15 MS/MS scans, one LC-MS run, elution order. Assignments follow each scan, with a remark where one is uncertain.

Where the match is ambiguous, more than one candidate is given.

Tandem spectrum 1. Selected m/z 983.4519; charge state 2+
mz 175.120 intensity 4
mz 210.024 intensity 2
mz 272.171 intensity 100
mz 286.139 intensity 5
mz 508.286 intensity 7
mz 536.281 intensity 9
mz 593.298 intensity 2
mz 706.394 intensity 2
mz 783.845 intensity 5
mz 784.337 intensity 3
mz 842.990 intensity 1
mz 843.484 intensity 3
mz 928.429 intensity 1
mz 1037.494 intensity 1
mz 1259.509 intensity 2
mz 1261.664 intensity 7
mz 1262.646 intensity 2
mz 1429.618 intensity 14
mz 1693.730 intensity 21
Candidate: VADLHGLDTDYYSQDPR via the M+1 peak
Reliability: high
Could also be: none close
Modifications: none
Monoisotopic mass: 1963.8912 Da
Protein: Uncharacterized protein (PP_5521, A0A140FW75)
Position in protein: 328-344
Assigned peaks: y2 272.171 | b15 1693.730 | y12 1429.618 | b5 536.281 | a5 508.286 | y13++ 783.845 | b3 286.139 | y1 175.120 | y10 1259.509 | b7 706.394 | b6 593.298 | b10 1037.494 | y7 928.429

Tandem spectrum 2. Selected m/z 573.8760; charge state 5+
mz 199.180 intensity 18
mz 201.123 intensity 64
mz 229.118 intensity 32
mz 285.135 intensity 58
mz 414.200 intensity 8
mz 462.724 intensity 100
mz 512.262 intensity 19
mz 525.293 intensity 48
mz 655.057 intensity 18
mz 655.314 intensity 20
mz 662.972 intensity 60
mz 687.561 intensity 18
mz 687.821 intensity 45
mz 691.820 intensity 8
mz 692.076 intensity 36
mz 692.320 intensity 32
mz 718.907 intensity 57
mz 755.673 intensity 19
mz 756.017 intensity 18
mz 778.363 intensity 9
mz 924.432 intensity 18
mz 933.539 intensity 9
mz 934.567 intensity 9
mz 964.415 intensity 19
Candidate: VEEIKYDPDRFEFGDVPHDPETTK via the M+2 peak
Reliability: fairly high
Could also be: none close
Modifications: none
Monoisotopic mass: 2862.3348 Da
Protein: Glucans biosynthesis protein G (opgG, Q88D03)
Position in protein: 98-121
Assigned peaks: y8++ 462.724 | a2 201.123 | y17+++ 662.972 | b2 229.118 | y9++ 512.262 | y19+++ 755.673 | y8 924.432 | y7++ 414.200

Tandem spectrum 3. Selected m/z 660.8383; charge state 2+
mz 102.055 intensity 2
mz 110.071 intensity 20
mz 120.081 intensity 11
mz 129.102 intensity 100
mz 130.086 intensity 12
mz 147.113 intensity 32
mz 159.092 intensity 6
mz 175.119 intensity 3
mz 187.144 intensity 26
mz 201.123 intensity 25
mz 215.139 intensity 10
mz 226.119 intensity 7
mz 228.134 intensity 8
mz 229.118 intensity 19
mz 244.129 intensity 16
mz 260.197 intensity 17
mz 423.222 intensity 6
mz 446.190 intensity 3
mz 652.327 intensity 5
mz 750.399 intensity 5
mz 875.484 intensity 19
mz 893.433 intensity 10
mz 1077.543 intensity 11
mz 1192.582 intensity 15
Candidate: KN[Deamidated]SDPLEIFEK
Reliability: high
Could also be: none close
Modifications: deamidation on N2
Monoisotopic mass: 1319.6609 Da
Precursor mass error: +0.9 ppm
Protein: Small ribosomal subunit protein uS7 (rpsG, Q88QN9)
Position in protein: 54-64
Assigned peaks: y1-H2O 129.102 | y1 147.113 | y7 875.484 | b2 244.129 | y10 1192.582 | y1-NH3 130.086 | immonium F 120.081 | y9 1077.543 | b2-H2O 226.119 | y3 423.222 | precursor-NH3++ 652.327 | b4 446.190 | immonium E 102.055

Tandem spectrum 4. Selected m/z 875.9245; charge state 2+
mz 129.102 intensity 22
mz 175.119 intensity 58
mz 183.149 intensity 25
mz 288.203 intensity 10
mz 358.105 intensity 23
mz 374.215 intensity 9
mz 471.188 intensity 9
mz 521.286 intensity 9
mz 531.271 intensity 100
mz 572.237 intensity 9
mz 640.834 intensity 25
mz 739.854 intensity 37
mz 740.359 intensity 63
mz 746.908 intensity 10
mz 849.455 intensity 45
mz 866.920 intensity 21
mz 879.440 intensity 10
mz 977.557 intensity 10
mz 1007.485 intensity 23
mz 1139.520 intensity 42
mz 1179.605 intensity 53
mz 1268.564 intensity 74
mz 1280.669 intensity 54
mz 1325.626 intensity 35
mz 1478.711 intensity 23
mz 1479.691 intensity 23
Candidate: C[Pyro-carbamidomethyl]DVLTSDKSQLFAQR
Reliability: medium
Could also be: none close
Assigned peaks: y1 175.119 | y11 1280.669 | y10 1179.605 | y7 849.455 | y11++ 640.834 | b3 358.105 | precursor-H2O++ 866.920 | y13++ 746.908 | y8 977.557 | b5 572.237 | y3 374.215 | y4 521.286 | b4 471.188

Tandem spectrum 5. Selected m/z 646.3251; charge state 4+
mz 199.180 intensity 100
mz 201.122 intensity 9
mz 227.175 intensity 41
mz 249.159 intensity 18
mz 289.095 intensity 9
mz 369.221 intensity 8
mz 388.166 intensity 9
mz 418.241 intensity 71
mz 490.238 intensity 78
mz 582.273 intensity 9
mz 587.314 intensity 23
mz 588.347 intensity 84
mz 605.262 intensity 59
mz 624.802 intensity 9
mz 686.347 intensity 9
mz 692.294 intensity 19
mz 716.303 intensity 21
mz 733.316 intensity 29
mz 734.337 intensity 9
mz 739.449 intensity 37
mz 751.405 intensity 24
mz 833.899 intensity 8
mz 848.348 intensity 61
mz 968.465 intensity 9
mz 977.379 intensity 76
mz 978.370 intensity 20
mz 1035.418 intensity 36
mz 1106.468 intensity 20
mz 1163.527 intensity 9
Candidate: C[Carbamidomethyl]QVLGENGKPVVLSMGC[Carbamidomethyl]YGIGVSR via the M+2 peak
Reliability: fairly high
Could also be: none close
Modifications: carbamidomethylation on C1 and carbamidomethylation on C17
Monoisotopic mass: 2579.2658 Da
Protein: Proline--tRNA ligase (proS, Q88NK2)
Position in protein: 425-448
Assigned peaks: y6 588.347 | y4 418.241 | y7 751.405 | b3 388.166 | b2 289.095 | y9 968.465

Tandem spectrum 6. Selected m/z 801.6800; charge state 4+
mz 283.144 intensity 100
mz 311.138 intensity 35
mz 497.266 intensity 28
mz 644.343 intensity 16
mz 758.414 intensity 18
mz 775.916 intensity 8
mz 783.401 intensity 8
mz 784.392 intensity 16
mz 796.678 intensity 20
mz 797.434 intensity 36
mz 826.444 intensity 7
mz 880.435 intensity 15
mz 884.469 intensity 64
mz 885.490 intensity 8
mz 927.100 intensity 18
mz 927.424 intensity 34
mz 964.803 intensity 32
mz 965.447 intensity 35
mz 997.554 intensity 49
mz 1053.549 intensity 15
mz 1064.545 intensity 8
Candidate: MRTSQYLLATQKETPADAVVISHQLMLR via the M+3 peak
Reliability: fairly high
Could also be: none close
Modifications: none
Monoisotopic mass: 3199.6846 Da
Protein: Proline--tRNA ligase (proS, Q88NK2)
Position in protein: 1-28
Assigned peaks: y7 884.469 | y8 997.554 | y6 797.434 | b8++ 497.266 | precursor-NH3++++ 796.678 | b7 880.435 | b13++ 775.916 | b9 1064.545

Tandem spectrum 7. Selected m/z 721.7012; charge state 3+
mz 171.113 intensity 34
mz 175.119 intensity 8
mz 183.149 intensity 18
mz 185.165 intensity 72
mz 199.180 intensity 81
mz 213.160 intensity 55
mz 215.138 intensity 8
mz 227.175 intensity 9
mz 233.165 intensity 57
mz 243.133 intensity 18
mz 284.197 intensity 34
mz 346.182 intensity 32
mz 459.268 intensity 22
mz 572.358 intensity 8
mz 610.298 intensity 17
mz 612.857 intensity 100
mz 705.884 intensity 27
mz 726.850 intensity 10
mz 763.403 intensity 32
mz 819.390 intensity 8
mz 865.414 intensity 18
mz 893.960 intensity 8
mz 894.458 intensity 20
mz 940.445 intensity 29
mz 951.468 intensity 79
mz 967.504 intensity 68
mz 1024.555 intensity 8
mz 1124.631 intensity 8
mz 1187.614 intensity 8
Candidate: FLDNFDADPIRLQALEER via the M+1 peak
Reliability: fairly high
Could also be: none close
Modifications: none
Monoisotopic mass: 2161.0804 Da
Protein: DNA repair protein RecN (recN, Q88DU0)
Position in protein: 287-304
Assigned peaks: y10++ 612.857 | y16++ 951.468 | a2 233.165 | y13++ 763.403 | y12++ 705.884 | y15++ 13C 894.458 | y15++ 893.960 | y1 175.119

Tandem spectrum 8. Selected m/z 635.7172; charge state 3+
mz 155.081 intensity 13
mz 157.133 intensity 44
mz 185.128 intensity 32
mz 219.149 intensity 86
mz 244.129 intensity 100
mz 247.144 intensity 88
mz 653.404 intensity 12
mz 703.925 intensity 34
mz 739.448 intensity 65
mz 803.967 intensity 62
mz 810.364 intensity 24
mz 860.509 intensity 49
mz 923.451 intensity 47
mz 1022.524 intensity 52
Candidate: ALLEATGLRLPLEAAPIR via the M+1 peak
Reliability: fairly high
Could also be: none close
Modifications: none
Monoisotopic mass: 1903.1255 Da
Protein: Phosphoenolpyruvate carboxylase (ppc, Q88MR4)
Position in protein: 226-243
Assigned peaks: y14++ 739.448 | y15++ 803.967 | y16++ 860.509 | a2 157.133 | y13++ 703.925 | b2 185.128 | y12++ 653.404

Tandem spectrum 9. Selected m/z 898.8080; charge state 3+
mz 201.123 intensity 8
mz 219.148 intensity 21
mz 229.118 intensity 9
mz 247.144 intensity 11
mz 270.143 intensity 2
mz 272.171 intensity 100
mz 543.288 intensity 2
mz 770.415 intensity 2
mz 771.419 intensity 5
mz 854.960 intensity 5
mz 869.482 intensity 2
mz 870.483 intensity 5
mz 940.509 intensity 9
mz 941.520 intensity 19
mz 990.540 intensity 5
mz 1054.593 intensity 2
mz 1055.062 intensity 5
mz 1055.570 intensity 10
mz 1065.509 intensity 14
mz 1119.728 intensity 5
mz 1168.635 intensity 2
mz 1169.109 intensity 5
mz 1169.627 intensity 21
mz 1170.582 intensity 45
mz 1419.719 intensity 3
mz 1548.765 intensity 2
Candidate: VEQDLESLAPTLKVPTADIYYATR via the M+1 peak
Reliability: fairly high
Could also be: none close
Modifications: none
Monoisotopic mass: 2692.3960 Da
Protein: Hydrolase or acyltransferase (PP_0408, Q88QT0)
Position in protein: 256-279
Assigned peaks: y10 1170.582 | b10-NH3 1065.509 | y19++ 13C 1055.570 | b2 229.118 | a2 201.123 | y15++ 854.960 | y19++ 1055.062 | y18++ 990.540 | y21++ 1169.109 | int(APT) 270.143

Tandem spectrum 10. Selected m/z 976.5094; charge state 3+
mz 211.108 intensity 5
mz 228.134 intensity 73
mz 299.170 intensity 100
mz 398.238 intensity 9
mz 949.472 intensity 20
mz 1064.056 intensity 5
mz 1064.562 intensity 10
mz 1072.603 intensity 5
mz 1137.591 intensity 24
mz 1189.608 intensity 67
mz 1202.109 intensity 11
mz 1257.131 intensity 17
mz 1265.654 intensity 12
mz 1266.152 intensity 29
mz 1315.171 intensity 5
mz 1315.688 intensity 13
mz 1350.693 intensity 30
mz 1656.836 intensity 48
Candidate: VQAVQQFGGN[Deamidated]IKPEQLPVELFEEQAK
Reliability: medium
Could also be: none close
Assigned peaks: b3 299.170 | b2 228.134 | y10 1189.608 | y14 1656.836 | y24++ 1350.693 | y22++ 13C 1266.152 | y20++ 1137.591 | y22-NH3++ 1257.131 | y22++ 1265.654 | y19++ 13C 1064.562 | b4 398.238 | y19++ 1064.056 | b2-NH3 211.108 | y23++ 1315.171

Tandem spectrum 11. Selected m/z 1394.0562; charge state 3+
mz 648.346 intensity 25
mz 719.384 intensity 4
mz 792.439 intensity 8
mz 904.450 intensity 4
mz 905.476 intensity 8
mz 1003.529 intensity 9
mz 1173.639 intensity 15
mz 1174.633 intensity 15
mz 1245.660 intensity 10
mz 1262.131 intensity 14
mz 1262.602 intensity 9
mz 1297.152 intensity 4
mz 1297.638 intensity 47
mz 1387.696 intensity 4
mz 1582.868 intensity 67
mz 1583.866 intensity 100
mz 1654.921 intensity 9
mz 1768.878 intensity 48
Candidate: ATLLNKPVDWTQLDHVTSAC[Carbamidomethyl]ASATPQLAAIVNAAPSAAFR via the M+3 peak
Reliability: low
Could also be: none close
Assigned peaks: y34++ 1768.878 | y6 648.346 | y10 1003.529 | y7 719.384 | y9 904.450

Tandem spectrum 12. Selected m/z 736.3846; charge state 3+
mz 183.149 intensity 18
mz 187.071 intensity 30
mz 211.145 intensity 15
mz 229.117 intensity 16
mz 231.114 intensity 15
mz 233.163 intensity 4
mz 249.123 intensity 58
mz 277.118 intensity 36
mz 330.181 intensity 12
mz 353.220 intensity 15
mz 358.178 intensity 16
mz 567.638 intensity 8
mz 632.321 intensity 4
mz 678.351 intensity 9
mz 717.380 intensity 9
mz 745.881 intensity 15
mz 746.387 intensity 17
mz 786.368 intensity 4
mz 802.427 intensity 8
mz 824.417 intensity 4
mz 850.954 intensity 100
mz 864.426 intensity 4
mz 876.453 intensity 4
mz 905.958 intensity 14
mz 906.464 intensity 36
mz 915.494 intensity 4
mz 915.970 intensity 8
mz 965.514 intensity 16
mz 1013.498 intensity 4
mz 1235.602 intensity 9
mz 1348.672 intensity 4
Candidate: EFVEPLAAINKEWGELTMK via the M+2 peak
Reliability: low
Could also be: EFVEPLAALNKEWGELTMK via the M+2 peak, low
The I/L forms fit the peaks equally well.
Assigned peaks for the leading candidate: y15++ 850.954 | a2 249.123 | b2 277.118 | y16-H2O++ 906.464 | int(GE) 187.071 | int(PL-CO) 183.149 | y13++ 13C 746.387 | int(VE) 229.117 | b3-H2O 358.178 | int(PLAA) 353.220 | int(PL) 211.145 | y13++ 745.881 | y10 1235.602 | y6 678.351 | y14++ 802.427 | y11 1348.672 | y7 864.426

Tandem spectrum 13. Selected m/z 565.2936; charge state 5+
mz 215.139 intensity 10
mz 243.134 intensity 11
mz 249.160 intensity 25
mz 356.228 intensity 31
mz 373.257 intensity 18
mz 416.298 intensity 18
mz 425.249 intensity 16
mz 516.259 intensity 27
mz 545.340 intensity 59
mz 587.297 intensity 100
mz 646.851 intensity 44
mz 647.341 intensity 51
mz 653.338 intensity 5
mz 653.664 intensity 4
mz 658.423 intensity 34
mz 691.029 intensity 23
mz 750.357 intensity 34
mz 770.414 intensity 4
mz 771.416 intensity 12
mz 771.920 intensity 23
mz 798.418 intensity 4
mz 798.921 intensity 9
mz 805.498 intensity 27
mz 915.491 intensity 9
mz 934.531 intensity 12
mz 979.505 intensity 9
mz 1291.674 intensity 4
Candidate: KGAVC[Carbamidomethyl]AYLETWHLDIEEFIELRK via the M+2 peak
Reliability: low
Could also be: KGAVC[Carbamidomethyl]AYLETWHLDIEEFLELRK via the M+2 peak, low
The I/L forms fit the peaks equally well.
Assigned peaks for the leading candidate: b6 587.297 | y4 545.340 | b7 750.357 | y5 658.423 | b4 356.228 | y6 805.498 | b5 516.259 | y12++ 13C 771.920 | y16+++ 691.029 | y3 416.298 | y12++ 771.416 | y7 934.531 | int(LE) 243.134 | int(LE-CO) 215.139 | y15++ 979.505 | y15+++ 653.338 | y10 1291.674

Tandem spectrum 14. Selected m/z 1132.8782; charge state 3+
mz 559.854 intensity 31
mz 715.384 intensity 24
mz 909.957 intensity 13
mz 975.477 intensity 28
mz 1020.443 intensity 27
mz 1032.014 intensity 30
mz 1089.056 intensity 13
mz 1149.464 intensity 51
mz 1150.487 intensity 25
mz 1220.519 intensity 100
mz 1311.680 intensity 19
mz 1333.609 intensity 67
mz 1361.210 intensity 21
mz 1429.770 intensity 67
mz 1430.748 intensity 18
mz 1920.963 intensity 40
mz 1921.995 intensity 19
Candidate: KLGQLFC[Carbamidomethyl]DNKASDILDMLLAEC[Carbamidomethyl]DEAGAEIR via the M+1 peak
Reliability: low
Could also be: none close
Assigned peaks: y11 1220.519 | y12 1333.609 | b18++ 1032.014 | b17++ 975.477 | y9 1020.443 | b16++ 909.957

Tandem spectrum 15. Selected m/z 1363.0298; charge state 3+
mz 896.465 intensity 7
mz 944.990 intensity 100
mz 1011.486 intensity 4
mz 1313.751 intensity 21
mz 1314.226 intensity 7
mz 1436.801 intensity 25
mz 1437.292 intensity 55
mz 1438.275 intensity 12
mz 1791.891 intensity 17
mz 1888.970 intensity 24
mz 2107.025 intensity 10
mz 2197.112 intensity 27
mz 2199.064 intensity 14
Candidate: LFTVTTAGESHGPALVAIVDGC[Carbamidomethyl]PPGLEISLADLQHDLDR via the M+2 peak
Reliability: very low
Could also be: LFTVTTAGESHGPALVAIVDGC[Carbamidomethyl]PPGLELSLADLQHDLDR via the M+2 peak, very low; LFTVTTAGESHGPALVAIVDGC[Carbamidomethyl]PPGLEITLGDLQHDLDR via the M+2 peak, very low
Assigned peaks for the leading candidate: y17++ 944.990 | b22 2197.112 | y17 1888.970 | y16 1791.891 | y7 896.465 | y8 1011.486

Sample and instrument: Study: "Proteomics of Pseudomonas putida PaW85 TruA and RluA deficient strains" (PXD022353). This one is from Pseudomonas putida KT2440. Experimental condition: strain: PaW85 (KT2440 isogenic); material: whole cells; genotype: truA deletion; medium: M9 glucose + casamino acids; time: mid-log phase. Peptides were produced with trypsin as the protease. Acquisition was done on LTQ Orbitrap XL.